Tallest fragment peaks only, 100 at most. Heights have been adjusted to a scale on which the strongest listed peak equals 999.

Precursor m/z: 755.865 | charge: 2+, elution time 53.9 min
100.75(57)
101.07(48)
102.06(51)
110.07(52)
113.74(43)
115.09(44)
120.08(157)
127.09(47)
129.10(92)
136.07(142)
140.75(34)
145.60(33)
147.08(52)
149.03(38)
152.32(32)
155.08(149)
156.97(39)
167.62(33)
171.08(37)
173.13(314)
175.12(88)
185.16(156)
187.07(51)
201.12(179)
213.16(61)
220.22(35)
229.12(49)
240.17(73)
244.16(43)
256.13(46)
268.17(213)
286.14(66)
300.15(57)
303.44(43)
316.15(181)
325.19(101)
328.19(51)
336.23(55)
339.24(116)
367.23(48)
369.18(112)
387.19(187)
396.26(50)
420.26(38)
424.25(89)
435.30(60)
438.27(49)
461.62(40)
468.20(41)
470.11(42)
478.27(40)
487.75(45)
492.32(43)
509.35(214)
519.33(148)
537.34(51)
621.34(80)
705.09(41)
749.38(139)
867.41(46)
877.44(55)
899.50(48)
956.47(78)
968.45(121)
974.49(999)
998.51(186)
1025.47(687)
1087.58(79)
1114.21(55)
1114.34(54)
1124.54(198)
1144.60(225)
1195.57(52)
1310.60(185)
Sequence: TVDAVGTMDEVFAR
Estimated confidence: near certain
Mods: none | Explained intensity: 35% | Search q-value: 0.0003 | Species: Mycobacterium tuberculosis | Precursor neutral mass: 1509.715 Da
Fragment assignments:
y1: 175.12
y5: 621.34
y7: 867.41
y8: 968.45
y9: 1025.47
y10: 1124.54
y11: 1195.57
y12: 1310.60
b2: 201.12
b3: 316.15
b4: 387.19
b4-18: 369.18
a2: 173.13
internal-VDA: 286.14
immonium E: 102.06
immonium F: 120.08

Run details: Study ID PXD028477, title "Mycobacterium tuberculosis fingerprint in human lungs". The study's record names Homo sapiens and Mycobacterium tuberculosis H37Rv. Sample conditions: material: exhaled breath condensate; extract: total protein, trypsin digest. Digestion enzyme: trypsin. MS instrument: Q Exactive HF-X.